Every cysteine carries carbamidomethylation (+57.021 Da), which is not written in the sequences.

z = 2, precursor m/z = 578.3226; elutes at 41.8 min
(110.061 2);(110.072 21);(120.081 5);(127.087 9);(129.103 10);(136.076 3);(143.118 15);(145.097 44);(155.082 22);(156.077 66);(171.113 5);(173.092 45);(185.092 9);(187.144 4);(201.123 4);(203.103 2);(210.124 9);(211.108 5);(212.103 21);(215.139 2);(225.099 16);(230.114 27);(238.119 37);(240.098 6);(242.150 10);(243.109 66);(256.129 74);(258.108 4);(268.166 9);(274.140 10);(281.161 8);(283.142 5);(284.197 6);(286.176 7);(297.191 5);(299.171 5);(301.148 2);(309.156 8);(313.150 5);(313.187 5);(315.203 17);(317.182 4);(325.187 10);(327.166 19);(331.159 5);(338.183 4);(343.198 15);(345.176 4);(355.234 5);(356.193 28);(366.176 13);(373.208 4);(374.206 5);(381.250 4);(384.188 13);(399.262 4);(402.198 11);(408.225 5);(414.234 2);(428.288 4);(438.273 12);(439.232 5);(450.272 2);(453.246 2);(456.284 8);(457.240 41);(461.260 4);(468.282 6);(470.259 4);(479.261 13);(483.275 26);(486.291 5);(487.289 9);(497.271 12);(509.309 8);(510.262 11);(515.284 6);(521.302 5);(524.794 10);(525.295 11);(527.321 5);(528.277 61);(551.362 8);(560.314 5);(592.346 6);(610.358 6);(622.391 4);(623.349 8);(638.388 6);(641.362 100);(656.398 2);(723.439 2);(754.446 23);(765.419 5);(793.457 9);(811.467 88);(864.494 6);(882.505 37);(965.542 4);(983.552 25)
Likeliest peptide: ATTAGILATLSH - 99%
Mods: none
Formula: C50H86N14O17
Precursor error: +1.0 ppm
Matched intensity: 77%
From protein: Ceramide transfer protein (CERT1, Q9Y5P4)
Location: 250-261
Protein's organism: Homo sapiens
Neutral mass: 1154.631 Da
Residues the ladder does not order: A1-T2
Peak assignments: Imm-H (110.072), int. GI-CO (143.118), a2 (145.097), b2-H2O (155.082), y1 (156.077), int. GI (171.113), b2 (173.092), int. TT-H2O (185.092), int. TL-CO (187.144), int. LS (201.123), int. TT (203.103), int. TAG-H2O (212.103), int. TL (215.139), y2-H2O (225.099), int. TAG (230.114), int. AGI (242.150), y2 (243.109), b3-H2O (256.129), int. LAT-H2O (268.166), b3 (274.140), int. GIL (284.197), int. LAT (286.176), a4 (317.182), b4-H2O (327.166), int. TTAG (331.159), y3-H2O (338.183), int. TAGI (343.198), b4 (345.176), int. AGIL (355.234), y3 (356.193), int. ATLS (373.208), a5 (374.206), b5-H2O (384.188), int. ILAT (399.262), b5 (402.198), y4-H2O (439.232), y4 (457.240), y10-H2O 2+ (483.275), a6 (487.289), b6-H2O (497.271), y5-H2O (510.262), b6 (515.284), y5 (528.277), b7-H2O (610.358), y6-H2O (623.349), y6 (641.362), y7 (754.446), y8-H2O (793.457), y8 (811.467), y9-H2O (864.494), y9 (882.505), y10-H2O (965.542), y10 (983.552)

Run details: The sample was prepared from Homo sapiens. The method of fragmentation was HCD.